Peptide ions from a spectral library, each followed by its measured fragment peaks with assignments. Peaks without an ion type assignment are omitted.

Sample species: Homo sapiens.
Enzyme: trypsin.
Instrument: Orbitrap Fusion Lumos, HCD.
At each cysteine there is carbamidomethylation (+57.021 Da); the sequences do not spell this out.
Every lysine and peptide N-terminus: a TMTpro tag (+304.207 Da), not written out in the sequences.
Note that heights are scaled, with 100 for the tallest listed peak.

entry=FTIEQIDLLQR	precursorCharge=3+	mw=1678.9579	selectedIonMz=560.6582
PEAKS
120.080|87[imm(F)]  175.119|26[y1]  305.214|96[tag ion]  452.283|28[b1]  529.345|54[y4]  535.320|28[b2-H2O]  553.331|92[b2]  644.371|100[y5]
666.414|60[b3]  757.455|45[y6]  795.456|40[b4]  885.513|31[y7]
Probability correct: 0.99

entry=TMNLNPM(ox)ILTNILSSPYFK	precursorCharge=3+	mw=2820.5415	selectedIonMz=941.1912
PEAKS
136.075|7[imm(Y)]  212.102|6[internal NP]  245.095|29[internal PM(ox)]  358.178|13[internal PM(ox)I]  406.262|6[b1]  451.319|24[y1]  598.387|23[y2]  651.344|13[b3]
761.450|7[y3]  764.428|18[b4]  850.475|6[a5]  858.502|44[y4]  878.470|100[b5]  945.534|11[y5]  963.544|9[y14-H2O^2]  1032.565|13[y6]
1058.561|7[b7-CH4SO]  1122.556|13[b7]  1145.650|8[y7]
Probability correct: 0.90

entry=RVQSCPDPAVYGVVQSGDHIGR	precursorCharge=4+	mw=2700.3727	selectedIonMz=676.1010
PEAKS
136.075|30[imm(Y)]  232.139|8[y2]  305.213|8[tag ion]  468.255|9[b5^2]  482.282|34[y4]  574.295|94[b7^2]  622.821|14[b8^2]  623.322|15[b8^2 iso1]
654.330|14[y6]  658.340|100[b9^2]  707.874|61[b10^2]  708.375|64[b10^2 iso1]  741.362|33[y7]  817.916|38[b12^2]  818.417|53[b12^2 iso1]  852.396|14[y8-NH3]
869.420|30[y8]  935.508|12[b5]  968.488|28[y9]  1124.579|13[y11]  1147.582|13[b7]  1287.645|8[y12]  1288.647|9[y12 iso1]
Probability correct: 0.99

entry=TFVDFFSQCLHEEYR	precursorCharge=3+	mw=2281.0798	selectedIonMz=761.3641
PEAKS
120.080|81[imm(F)]  175.119|10[y1]  215.102|4[internal VD]  216.097|5[internal SQ]  235.107|8[internal FS]  251.149|5[internal LH]  267.108|5[internal HE]  338.181|26[y2]
367.165|11[y5^2]  396.151|4[internal HEE]  406.261|9[b1]  467.224|6[y3]  553.330|31[b2]  578.256|6[y4-H2O]  596.265|18[y4]  624.401|5[a3]
652.397|18[b3]  733.325|31[y5]  767.424|100[b4]  846.408|16[y6]  886.498|6[a5]  914.492|33[b5]  1006.437|19[y7]  1033.564|5[a6]
1061.561|7[b6]  1117.470|5[y8-NH3]  1130.585|5[b7-H2O]  1134.496|13[y8]  1148.584|5[b7]  1204.499|6[y9-NH3]  1221.528|35[y9]  1368.599|11[y10]
1630.692|6[y12]  1631.699|8[y12 iso1]
Probability correct: 0.99